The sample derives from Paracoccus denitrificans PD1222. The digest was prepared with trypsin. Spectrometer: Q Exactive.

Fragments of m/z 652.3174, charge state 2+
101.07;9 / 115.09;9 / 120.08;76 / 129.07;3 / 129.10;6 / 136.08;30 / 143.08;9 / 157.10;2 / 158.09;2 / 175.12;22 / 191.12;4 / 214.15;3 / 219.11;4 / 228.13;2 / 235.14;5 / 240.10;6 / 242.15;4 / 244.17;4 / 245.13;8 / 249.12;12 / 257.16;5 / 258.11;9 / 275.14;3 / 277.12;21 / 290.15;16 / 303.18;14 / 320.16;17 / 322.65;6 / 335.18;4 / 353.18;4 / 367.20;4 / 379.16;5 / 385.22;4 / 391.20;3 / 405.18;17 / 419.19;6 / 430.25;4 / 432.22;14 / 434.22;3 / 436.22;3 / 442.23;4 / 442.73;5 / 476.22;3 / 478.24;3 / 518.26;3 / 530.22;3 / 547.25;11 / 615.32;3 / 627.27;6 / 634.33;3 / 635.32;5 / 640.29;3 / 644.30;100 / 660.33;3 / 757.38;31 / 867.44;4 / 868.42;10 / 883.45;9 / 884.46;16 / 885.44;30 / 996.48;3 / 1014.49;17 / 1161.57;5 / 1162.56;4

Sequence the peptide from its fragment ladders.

The precursor sits at m/z 652.3174 with charge 2+, so the neutral mass is 1302.620 Da.

y series, read from the C-terminus, starting from water plus a proton (19.018):
y1 175.12: +156.10 = R
y2 303.18: +128.06 = Q
y3 432.22: +129.04 = E
y5 644.30: +212.08 = a gap consistent with D + P
y7 885.44: +241.14 = a gap consistent with L/I + Q
y8 1014.49: +129.05 = E
Whole peptide (MH+) minus the last y ion: 289.14 = residues left unassigned

b series (read from the N-terminus; start 1.007, a proton):
b2 143.08: +142.07 = a gap consistent with A + A
b3 290.15: +147.07 = F
b4 419.19: +129.04 = E
b5 547.25: +128.06 = Q
b6 660.33: +113.08 = L/I
b7 757.38: +97.05 = P

b 757.38 plus y 432.22 differs from the neutral mass plus two protons by 115.03 = D

Putting the steps together: [gap 142.07]FEQLPDEQR. This is not a full sequence. Mass does not tell L from I, so L stands for either.

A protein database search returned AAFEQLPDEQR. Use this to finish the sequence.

142.07 Da is AA, whose residues add up to 142.074.
Its calculated mass is 1302.620 Da, and the precursor gives 1302.620.

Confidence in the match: 99%
Annotation:
* 101.07 = immonium Q
* 115.09 = a2
* 120.08 = immonium F
* 143.08 = b2
* 158.09 = y1-NH3
* 175.12 = y1
* 191.12 = int. AF-CO
* 214.15 = int. QL-CO
* 219.11 = int. AF
* 240.10 = int. EQ-H2O
* 242.15 = int. QL
* 249.12 = int. FE-CO
* 258.11 = int. EQ
* 277.12 = int. FE
* 290.15 = b3
* 303.18 = y2
* 322.65 = y5++
* 391.20 = a4
* 405.18 = int. FEQ
* 419.19 = b4
* 432.22 = y3
* 434.22 = y7-H2O++
* 476.22 = int. AFEQ
* 518.26 = int. FEQL
* 530.22 = b5-NH3
* 547.25 = b5
* 627.27 = y5-NH3
* 644.30 = y5
* 660.33 = b6
* 757.38 = b7
* 867.44 = y7-H2O
* 868.42 = y7-NH3
* 885.44 = y7
* 996.48 = y8-H2O
* 1014.49 = y8